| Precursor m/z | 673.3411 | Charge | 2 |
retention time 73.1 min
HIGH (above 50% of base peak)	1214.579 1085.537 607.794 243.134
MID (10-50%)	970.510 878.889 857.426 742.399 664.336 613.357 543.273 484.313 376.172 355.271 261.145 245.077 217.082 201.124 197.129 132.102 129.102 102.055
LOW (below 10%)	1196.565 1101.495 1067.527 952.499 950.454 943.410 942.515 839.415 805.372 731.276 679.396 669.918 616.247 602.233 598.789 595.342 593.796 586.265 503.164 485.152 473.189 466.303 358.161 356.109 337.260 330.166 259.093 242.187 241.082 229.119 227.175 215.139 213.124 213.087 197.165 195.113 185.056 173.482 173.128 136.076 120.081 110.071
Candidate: KLLEEEDLDEL - almost certain, 99%
Elemental formula: C58H96N12O24
Explained intensity: 79%
Bonds covered: 9 of 10
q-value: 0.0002
From protein: SAM and SH3 domain-containing protein 1 (SASH1, O94885)
Protein positions: 666-676
Organism: Homo sapiens
Precursor neutral mass: 1344.668 Da
Order not fixed by the main ion series: K1-L2
Annotation:
ion	m/z
immonium E	102.055
y(1)	132.102
internal DL-CO	201.124
internal ED-CO	217.082
internal LL	227.175
internal DL	229.119
internal EE-H2O	241.082
b(2)	242.187
y(2)-H2O	243.134
internal ED	245.077
internal EE	259.093
y(2)	261.145
b(3)-H2O	337.260
b(3)	355.271
y(3)-H2O	358.161
y(3)	376.172
b(4)-H2O	466.303
internal EDLD	473.189
b(4)	484.313
internal EEED	503.164
b(9)++	543.273
b(5)-H2O	595.342
b(10)-H2O++	598.789
b(10)++	607.794
b(5)	613.357
p-H2O++	664.336
b(6)	742.399
b(7)-H2O	839.415
b(7)	857.426
a(8)	942.515
b(8)-H2O	952.499
b(8)	970.510
b(9)-H2O	1067.527
b(9)	1085.537
b(10)-H2O	1196.565
b(10)	1214.579

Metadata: The sample derives from Homo sapiens. No protease step here; the peptides were measured undigested. Note that the data were acquired on Orbitrap Fusion with HCD fragmentation.